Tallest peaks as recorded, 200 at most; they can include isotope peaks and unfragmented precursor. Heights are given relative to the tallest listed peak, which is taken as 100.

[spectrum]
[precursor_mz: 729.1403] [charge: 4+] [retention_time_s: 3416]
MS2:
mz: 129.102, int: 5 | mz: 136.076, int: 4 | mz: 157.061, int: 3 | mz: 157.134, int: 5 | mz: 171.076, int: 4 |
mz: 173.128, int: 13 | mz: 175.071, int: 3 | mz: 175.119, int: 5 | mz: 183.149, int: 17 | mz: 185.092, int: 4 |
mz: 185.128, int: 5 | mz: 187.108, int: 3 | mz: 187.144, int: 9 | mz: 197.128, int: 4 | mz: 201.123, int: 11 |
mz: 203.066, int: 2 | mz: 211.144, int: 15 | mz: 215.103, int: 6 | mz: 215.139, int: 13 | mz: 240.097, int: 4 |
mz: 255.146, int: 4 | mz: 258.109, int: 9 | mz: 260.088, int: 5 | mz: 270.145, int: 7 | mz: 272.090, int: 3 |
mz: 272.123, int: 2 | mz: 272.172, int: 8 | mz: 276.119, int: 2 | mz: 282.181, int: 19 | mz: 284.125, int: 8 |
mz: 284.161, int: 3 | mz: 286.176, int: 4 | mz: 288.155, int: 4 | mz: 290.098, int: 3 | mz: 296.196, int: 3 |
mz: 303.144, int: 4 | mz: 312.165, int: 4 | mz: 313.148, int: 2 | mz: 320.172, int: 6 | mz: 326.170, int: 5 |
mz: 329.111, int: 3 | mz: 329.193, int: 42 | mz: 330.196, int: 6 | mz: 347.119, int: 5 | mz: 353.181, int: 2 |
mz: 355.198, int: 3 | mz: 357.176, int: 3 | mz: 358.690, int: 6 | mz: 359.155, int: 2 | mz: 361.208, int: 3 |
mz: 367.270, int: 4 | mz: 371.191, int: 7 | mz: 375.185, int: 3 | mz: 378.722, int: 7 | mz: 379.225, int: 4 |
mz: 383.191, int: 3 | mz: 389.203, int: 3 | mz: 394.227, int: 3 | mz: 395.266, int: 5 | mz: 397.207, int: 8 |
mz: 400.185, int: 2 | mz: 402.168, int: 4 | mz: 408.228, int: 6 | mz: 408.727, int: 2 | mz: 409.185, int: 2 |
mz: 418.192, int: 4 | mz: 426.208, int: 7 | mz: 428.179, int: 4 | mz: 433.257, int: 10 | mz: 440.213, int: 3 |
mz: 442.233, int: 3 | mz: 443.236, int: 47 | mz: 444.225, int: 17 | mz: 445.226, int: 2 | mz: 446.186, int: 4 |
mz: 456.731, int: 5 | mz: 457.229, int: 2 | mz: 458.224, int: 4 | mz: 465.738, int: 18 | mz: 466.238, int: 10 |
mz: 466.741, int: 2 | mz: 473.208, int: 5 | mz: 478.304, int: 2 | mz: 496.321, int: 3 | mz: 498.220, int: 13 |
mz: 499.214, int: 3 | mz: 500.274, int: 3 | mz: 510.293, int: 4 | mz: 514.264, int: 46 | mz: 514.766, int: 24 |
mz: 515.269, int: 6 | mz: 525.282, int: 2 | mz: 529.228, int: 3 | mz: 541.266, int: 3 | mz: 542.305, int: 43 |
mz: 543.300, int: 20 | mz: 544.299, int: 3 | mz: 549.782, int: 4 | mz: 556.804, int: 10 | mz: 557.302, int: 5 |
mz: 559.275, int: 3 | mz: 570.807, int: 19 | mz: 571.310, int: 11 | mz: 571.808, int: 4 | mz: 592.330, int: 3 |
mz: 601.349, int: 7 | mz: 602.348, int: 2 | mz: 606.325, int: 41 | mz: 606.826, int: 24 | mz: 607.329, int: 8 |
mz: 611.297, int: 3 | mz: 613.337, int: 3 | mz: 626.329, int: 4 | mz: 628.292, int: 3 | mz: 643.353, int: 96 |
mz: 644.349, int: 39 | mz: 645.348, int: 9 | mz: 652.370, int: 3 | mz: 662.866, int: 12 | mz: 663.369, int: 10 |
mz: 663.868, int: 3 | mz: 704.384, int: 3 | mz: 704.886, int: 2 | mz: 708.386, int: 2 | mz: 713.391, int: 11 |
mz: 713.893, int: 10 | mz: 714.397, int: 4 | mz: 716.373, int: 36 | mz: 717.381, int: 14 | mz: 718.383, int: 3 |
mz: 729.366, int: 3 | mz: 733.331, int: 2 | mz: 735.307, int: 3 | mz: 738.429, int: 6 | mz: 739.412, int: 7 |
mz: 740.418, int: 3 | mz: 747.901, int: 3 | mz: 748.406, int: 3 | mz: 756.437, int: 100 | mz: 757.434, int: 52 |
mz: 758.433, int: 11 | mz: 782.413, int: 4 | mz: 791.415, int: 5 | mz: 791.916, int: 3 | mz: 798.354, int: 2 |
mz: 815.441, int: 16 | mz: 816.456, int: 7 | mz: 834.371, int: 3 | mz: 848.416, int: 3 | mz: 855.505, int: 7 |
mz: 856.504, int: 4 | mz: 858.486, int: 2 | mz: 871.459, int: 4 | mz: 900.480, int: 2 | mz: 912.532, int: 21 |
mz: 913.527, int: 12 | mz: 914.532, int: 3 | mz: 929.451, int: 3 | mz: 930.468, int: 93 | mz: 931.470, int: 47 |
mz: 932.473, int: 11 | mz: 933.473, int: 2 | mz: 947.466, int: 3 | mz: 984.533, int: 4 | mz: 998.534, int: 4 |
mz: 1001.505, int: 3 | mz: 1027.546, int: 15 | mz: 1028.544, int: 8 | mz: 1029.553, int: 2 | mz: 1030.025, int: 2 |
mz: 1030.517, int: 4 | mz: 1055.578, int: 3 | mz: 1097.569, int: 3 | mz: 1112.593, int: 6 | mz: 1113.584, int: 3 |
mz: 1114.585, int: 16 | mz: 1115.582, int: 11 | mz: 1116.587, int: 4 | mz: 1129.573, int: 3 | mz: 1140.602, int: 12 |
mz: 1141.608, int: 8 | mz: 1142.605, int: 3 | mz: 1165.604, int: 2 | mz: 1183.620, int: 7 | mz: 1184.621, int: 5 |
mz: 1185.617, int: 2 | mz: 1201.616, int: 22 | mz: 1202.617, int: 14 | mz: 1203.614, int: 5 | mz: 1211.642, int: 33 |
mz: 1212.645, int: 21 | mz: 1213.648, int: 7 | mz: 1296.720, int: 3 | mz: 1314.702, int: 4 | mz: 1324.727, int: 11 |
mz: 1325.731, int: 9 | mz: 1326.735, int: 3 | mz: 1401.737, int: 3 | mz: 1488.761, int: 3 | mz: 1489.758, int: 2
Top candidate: YRIPADVDPLAITSSLSSDGVLTVNGPR
P(correct): 0.99
Also possible: none found
Molecular formula: C127H209N35O43
Monoisotopic mass: 2912.5244 Da
Intensity explained: 82%
Backbone bonds with an ion: 25 of 27
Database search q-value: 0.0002
Species: Bos taurus
Order taken from the database: Y1-R2, P4-A5
Annotated peaks:
175.12	y1
272.17	y2
329.19	y3
443.24	y4
542.31	y5
643.35	y6
756.44	y7
378.72	y7 2+
855.51	y8
912.53	y9
1027.55	y10
1114.59	y11
1201.62	y12
1314.70	y13
1401.74	y14
1488.76	y15
320.17	b2
433.26	b3
601.35	b5
716.37	b6
358.69	b6 2+
815.44	b7
408.23	b7 2+
930.47	b8
465.74	b8 2+
514.26	b9 2+
1140.60	b10
570.81	b10 2+
1211.64	b11
606.33	b11 2+
1324.73	b12
662.87	b12 2+
713.39	b13 2+
900.48	b17 2+
1001.51	b19 2+
1030.03	b20 2+
255.15	y2-NH3
312.17	y3-NH3
426.21	y4-NH3
525.28	y5-NH3
626.33	y6-NH3
738.43	y7-H2O
739.41	y7-NH3
303.14	b2-NH3
456.73	b8-H2O 2+
704.38	b13-H2O 2+
747.90	b14-H2O 2+
791.42	b15-H2O 2+
157.06	internal SS-H2O
157.13	internal LA-CO
173.13	internal SL-CO
175.07	internal SS
183.15	internal IP-CO
185.13	internal LA
187.11	internal DV-CO
187.14	internal IT-CO
197.13	internal IT-H2O
201.12	internal SL
203.07	internal SD
211.14	internal IP
215.10	internal DV
215.14	internal IT
258.11	internal TSS-H2O
260.09	internal SDG
270.15	internal SSL-H2O
272.09	internal SSD-H2O
272.12	internal DGV
276.12	internal TSS
282.18	internal IPA
284.13	internal PAD
286.18	internal AIT
288.16	internal SSL
290.10	internal SSD
326.17	internal DPL
347.12	internal SSDG
359.16	internal SDGV
375.19	internal SSLS
383.19	internal PADV
389.20	internal ITSS
395.27	internal PLAI
397.21	internal IPAD
498.22	internal PADVD
136.08	Y immonium
330.20	y3 iso1
379.23	y7 2+ iso1
408.73	b7 2+ iso1
457.23	b8-H2O 2+ iso1
466.24	b8 2+ iso1
466.74	b8 2+ iso2
514.77	b9 2+ iso1
515.27	b9 2+ iso2
571.31	b10 2+ iso1
571.81	b10 2+ iso2
602.35	b5 iso1
606.83	b11 2+ iso1
607.33	b11 2+ iso2
663.37	b12 2+ iso1
663.87	b12 2+ iso2
704.89	b13-H2O 2+ iso1
713.89	b13 2+ iso1
714.40	b13 2+ iso2
717.38	b6 iso1
718.38	b6 iso2
740.42	y7-NH3 iso1
748.41	b14-H2O 2+ iso1
757.43	y7 iso1
758.43	y7 iso2
791.92	b15-H2O 2+ iso1
856.50	y8 iso1
913.53	y9 iso1
914.53	y9 iso2
931.47	b8 iso1
932.47	b8 iso2
933.47	b8 iso3
1028.54	y10 iso1
1029.55	y10 iso2
1030.52	b20 2+ iso1
1115.58	y11 iso1
1116.59	y11 iso2
1141.61	b10 iso1
1142.61	b10 iso2
1202.62	y12 iso1
1203.61	y12 iso2
1212.65	b11 iso1
1213.65	b11 iso2
1325.73	b12 iso1
1326.74	b12 iso2
1489.76	y15 iso1

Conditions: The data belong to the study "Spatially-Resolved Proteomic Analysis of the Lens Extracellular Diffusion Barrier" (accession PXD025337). The origin of the sample is Bos taurus. Sample details: material: lens cortex (laser capture microdissected). Proteins were digested with trypsin. MS instrument: Q Exactive Plus | fragmentation: HCD.